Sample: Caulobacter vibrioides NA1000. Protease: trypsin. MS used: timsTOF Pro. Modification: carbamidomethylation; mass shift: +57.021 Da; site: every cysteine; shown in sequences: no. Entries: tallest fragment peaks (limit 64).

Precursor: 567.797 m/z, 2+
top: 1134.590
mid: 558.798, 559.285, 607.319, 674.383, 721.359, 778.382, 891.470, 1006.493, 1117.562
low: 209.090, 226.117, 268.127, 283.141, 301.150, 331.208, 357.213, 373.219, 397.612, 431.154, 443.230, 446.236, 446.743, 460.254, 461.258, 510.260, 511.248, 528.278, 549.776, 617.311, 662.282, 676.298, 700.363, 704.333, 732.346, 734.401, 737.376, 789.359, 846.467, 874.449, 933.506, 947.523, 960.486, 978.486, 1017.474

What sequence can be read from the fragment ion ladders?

At charge 2+, a precursor m/z of 567.797 gives a neutral mass of 1133.579 Da.

For the y series, read from the C-terminus and start from water plus a proton (19.018):
y 331.208: +312.190 = a mass that would fit R + R
y 460.254: +129.046 = E
y 607.319: +147.065 = F
y 721.359: +114.040 = N
y 778.382: +57.023 = G
y 891.470: +113.088 = L/I
y 1006.493: +115.023 = D
MH+ - last y ion: 128.09 = K

b ions read from the N-terminal end; the starting point is a proton (1.007):
b 357.213: +356.206 = a stretch of undetermined residues
b 528.278: +171.065 = possibly G + N (order not shown)
b 960.486: +432.208 = a stretch of undetermined residues
From the end of the b ladder to the whole peptide (MH+, less water): 156.09 = R

Joining the ladders at b 960.486 and y 331.208: 156.10 = possibly R, or G + V (order not shown)

Partial sequence: KDLGNFE[gap 156.10]R. I and L are not distinguished.

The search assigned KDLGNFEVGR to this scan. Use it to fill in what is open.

The gap of 156.10 is VG, calculated 156.090.
Total: 1133.583 Da calculated, 1133.579 Da from the precursor.

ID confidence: 99%
What each peak is:
y3	331.208
y4	460.254
y5	607.319
y6	721.359
y7	778.382
y8	891.470
y8(2+)	446.236
y9	1006.493
b3	357.213
b5	528.278
b9	960.486
y4-17	443.230
y6-17	704.333
y8-17	874.449
b2-18	226.117
b5-18	510.260
b5-17	511.248
parent-18(2+)	558.798
parent-17(2+)	559.285
parent	1134.590